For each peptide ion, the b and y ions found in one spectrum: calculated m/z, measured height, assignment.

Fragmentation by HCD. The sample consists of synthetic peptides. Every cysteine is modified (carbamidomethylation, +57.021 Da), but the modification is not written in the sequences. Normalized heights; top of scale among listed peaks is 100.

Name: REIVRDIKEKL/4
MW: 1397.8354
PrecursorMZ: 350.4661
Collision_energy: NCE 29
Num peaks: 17
132.1019 2 y1
259.1708 2 y4^2
260.1969 7 y2
286.1510 5 b2
315.7129 16 y5^2
327.7059 11 b5^2
380.5559 1 b9^3
385.2194 100 b6^2
389.2395 7 y3
399.2350 5 b3
423.2542 4 b10^3
441.7614 2 b7^2
498.3035 4 b4
500.8111 1 y8^2
505.8089 4 b8^2
517.3344 21 y4
570.3302 2 b9^2

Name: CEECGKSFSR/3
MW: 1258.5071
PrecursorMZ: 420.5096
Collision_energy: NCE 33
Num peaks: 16
175.1190 12 y1
205.1133 1 y3^2
248.6293 1 y4^2
262.1510 20 y2
290.0805 13 b2
312.6768 4 y5^2
341.1876 12 y6^2
409.2194 27 y3
419.1231 6 b3
421.2029 49 y7^2
485.7242 20 y8^2
496.2514 100 y4
550.2455 17 y9^2
624.3464 10 y5
681.3679 30 y6
841.3985 10 y7

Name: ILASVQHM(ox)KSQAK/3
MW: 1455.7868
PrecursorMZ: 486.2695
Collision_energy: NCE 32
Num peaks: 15
147.1128 6 y1
218.1499 7 y2
227.1754 18 b2
346.2085 2 y3
423.2185 4 y7^2
433.2405 8 y4
487.2478 5 y8^2
536.7820 6 y9^2
561.3355 5 y5
580.2980 21 y10^2
615.8166 100 y11^2
672.3586 45 y12^2
708.3709 8 y6
845.4298 12 y7
973.4884 5 y8

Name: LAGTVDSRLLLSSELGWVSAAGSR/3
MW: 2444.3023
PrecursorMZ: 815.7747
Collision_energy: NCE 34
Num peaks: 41
175.1190 14 y1
185.1284 19 b2
242.1499 7 b3
262.1510 3 y2
319.1725 10 y3
343.1976 5 b4
390.2096 14 y4
400.7167 3 b8^2
442.2660 1 b5
457.2587 4 b9^2
461.2467 18 y5
513.8007 6 b10^2
548.2787 86 y6
557.2930 2 b6
570.3428 4 b11^2
613.8588 2 b12^2
647.3471 66 y7
721.8961 2 b14^2
800.4261 8 b8
833.4265 37 y8
890.4479 100 y9
899.9885 3 b17^2
913.5101 13 b9
945.0156 18 y18^2
1002.5291 10 y19^2
1003.5320 29 y10
1026.5942 23 b10
1052.0632 5 y20^2
1102.5872 2 y21^2
1131.0979 20 y22^2
1132.5746 10 y11
1139.6783 17 b11
1166.6165 7 y23^2
1219.6066 6 y12
1226.7103 5 b12
1306.6385 11 y13
1313.7423 4 b13
1419.7227 2 y14
1442.7849 14 b14
1555.8690 3 b15
1612.8905 10 b16

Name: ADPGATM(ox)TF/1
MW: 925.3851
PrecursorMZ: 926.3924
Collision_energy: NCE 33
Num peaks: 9
267.1339 8 y2
341.1456 10 b4
412.1827 18 b5
414.1693 12 y3
513.2303 21 b6
515.2170 8 y4
660.2657 14 b7
740.3284 100 y7
761.3134 9 b8